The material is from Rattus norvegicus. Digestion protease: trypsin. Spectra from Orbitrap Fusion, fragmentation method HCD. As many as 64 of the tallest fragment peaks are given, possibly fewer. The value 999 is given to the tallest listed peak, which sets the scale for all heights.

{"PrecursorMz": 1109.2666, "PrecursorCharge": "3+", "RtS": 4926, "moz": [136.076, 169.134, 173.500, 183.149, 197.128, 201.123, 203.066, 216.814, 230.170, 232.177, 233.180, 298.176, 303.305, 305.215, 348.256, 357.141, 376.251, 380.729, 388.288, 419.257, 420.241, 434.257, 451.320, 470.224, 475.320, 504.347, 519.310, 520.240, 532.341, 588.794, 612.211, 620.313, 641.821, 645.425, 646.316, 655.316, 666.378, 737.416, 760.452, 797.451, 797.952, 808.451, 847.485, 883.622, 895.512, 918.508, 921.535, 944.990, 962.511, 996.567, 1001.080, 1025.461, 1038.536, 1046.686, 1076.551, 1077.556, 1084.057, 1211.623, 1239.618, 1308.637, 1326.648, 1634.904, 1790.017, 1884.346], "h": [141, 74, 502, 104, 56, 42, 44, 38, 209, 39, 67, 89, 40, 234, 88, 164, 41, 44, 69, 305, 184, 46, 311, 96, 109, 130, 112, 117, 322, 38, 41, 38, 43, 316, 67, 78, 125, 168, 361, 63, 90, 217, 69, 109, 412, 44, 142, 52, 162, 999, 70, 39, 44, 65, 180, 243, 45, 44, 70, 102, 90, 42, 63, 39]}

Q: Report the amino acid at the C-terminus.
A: Lysine, written K.

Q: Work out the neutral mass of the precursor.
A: Using (m/z − 1.00728) × 3, the mass is 3324.778 Da.

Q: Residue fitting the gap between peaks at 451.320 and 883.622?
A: gap=432.302; residue=lysine (K) with a TMTpro tag; residue mass=432.302

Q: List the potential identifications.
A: {"[TMTpro]-NILDSDNYSPIPVTSEETYK[TMTpro]K[TMTpro]": "99%"}

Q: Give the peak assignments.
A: imm(Y) at 136.076, internal SPI at 298.176, tag ion at 305.215, b1 at 419.257, y1 at 451.320, a2 at 504.347, b2 at 532.341, b3 at 645.425, b4 at 760.452, y8 2+ at 797.451, y8 2+ isotope at 797.952, b5 at 847.485, y2 at 883.622, y10 2+ at 895.512, b6 at 962.511, y3 at 1046.686, b7 at 1076.551, b7 isotope at 1077.556, a8 at 1211.623, b8 at 1239.618, b9-H2O at 1308.637, b9 at 1326.648, y10 at 1790.017

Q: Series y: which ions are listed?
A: y1, y2, y3, y8 and y10.

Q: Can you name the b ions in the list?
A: b1, b2, b3, b4, b5, b6, b7, b8 and b9.